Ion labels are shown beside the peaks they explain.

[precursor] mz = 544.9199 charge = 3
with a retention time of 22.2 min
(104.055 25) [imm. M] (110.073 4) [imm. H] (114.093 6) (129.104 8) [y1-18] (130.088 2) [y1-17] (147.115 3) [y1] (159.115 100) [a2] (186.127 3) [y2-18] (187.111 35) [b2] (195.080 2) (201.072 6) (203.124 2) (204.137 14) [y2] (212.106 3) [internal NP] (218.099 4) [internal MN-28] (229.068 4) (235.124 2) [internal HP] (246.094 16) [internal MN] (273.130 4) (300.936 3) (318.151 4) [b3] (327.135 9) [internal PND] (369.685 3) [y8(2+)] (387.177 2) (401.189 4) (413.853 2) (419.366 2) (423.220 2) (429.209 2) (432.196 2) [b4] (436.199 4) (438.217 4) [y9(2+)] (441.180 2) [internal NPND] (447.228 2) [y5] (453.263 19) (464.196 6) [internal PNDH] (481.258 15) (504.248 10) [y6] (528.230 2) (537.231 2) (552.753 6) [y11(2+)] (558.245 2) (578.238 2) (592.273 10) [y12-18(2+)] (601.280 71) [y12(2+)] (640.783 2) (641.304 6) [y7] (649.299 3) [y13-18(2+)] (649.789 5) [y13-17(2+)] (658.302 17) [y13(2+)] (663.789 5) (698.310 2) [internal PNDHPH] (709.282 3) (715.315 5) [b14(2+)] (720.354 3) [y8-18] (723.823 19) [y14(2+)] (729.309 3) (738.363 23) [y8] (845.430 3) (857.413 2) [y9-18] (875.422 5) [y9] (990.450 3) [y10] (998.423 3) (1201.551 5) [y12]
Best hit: SVMNPNDHPHGGGEGK
Conf.: 99%
Close rivals: none close
Formula: C66H101N23O24S
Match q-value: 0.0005
Measured neutral mass: 1631.738 Da
Peptide ends: one end was not made by the enzyme

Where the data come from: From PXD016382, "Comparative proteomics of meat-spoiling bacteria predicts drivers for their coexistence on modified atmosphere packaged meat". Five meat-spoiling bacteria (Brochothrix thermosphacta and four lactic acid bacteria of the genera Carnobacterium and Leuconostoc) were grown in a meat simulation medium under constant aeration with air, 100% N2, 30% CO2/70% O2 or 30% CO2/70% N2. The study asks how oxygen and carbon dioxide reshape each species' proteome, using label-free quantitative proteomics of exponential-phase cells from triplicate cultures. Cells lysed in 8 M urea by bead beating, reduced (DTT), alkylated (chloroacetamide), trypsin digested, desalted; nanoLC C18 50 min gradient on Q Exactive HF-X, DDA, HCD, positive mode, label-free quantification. Digest: trypsin. Note that the data were acquired on Q Exactive HF-X with HCD fragmentation.